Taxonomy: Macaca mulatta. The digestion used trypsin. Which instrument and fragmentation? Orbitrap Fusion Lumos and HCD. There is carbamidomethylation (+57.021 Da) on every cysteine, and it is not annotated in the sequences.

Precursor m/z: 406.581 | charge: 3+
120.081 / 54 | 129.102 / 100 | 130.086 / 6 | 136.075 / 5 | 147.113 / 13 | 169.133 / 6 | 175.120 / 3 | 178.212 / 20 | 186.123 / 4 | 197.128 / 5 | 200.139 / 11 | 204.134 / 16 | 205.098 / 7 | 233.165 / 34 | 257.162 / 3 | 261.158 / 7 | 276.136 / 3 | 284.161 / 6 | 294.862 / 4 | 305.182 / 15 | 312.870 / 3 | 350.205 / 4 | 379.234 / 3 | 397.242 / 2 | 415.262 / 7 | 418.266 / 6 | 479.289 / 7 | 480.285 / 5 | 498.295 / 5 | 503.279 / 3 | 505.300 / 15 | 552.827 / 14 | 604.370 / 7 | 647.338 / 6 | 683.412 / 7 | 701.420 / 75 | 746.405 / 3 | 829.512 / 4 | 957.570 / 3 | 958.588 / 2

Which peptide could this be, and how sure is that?
LFGAKPVSLTGK
P(correct): 99%
Next best: n/a

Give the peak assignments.
F immonium = 120.081, y(1)-18 = 129.102, y(1)-17 = 130.086, y(1) = 147.113, internal-PV-28 = 169.133, y(2)-18 = 186.123, internal-PV = 197.128, internal-AK = 200.139, y(2) = 204.134, internal-FG = 205.098, a(2) = 233.165, internal-GAK = 257.162, b(2) = 261.158, internal-FGA = 276.136, internal-PVS = 284.161, y(3) = 305.182, internal-PVSL = 397.242, y(8)(2+) = 415.262, y(4) = 418.266, y(10)(2+) = 479.289, internal-PVSLT = 498.295, y(5) = 505.300, y(11)(2+) = 552.827, y(6) = 604.370, y(7)-18 = 683.412, y(7) = 701.420, y(8) = 829.512, y(10) = 957.570

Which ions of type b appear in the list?
b2.

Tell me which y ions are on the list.
y1, y2, y3, y4, y5, y6, y7, y8, y10 and y11.

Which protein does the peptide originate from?
Serpin family F member 2 (SERPINF2, F7BTD3), residues 288 to 299 (not unique: other genes encoding it, 1).

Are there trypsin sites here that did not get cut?
No.